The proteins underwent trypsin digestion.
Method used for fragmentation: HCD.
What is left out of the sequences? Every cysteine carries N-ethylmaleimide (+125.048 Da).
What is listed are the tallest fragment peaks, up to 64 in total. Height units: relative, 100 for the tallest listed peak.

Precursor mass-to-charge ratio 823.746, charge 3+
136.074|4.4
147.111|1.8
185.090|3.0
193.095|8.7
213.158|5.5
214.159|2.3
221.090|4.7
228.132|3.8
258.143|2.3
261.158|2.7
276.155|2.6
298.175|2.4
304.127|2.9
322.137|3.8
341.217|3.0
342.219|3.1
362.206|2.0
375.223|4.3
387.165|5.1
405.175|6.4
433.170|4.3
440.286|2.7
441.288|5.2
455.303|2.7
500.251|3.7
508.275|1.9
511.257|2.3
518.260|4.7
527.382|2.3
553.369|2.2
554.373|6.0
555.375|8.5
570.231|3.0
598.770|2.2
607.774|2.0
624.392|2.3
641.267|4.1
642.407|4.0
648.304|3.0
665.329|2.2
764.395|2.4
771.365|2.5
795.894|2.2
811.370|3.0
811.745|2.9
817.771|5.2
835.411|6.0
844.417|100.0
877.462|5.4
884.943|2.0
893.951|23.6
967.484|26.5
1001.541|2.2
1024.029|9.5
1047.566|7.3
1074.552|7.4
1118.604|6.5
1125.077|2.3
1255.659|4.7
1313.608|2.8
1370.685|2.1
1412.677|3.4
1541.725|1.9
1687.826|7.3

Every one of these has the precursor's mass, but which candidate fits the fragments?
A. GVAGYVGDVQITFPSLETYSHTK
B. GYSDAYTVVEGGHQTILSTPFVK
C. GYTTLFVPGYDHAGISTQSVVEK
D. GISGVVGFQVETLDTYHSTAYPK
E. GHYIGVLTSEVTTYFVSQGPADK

Best fit: C
Per candidate, the matched b and y ions number 2 for A, 4 for B, 18 for C, 2 for D and 3 for E.

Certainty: secure
Peak annotations: 136.074 = Y immonium, 147.111 = y1, 193.095 = a2, 221.090 = b2, 258.143 = y2-H2O, 261.158 = internal-LF, 276.155 = y2, 304.127 = b3-H2O, 322.137 = b3, 362.206 = internal-TLF, 375.223 = y3, 405.175 = b4-H2O, 433.170 = internal-PGYD, 518.260 = b5-H2O, 570.231 = internal-PGYDH, 641.267 = internal-PGYDHA, 665.329 = b6-H2O, 764.395 = b7-H2O, 795.894 = y15^2, 835.411 = y16-H2O^2, 844.417 = y16^2, 877.462 = y8, 884.943 = y17-H2O^2, 893.951 = y17^2, 967.484 = y18^2, 1024.029 = y19^2, 1047.566 = y10, 1074.552 = y20^2, 1118.604 = y11, 1125.077 = y21^2, 1255.659 = y12, 1370.685 = y13, 1687.826 = y16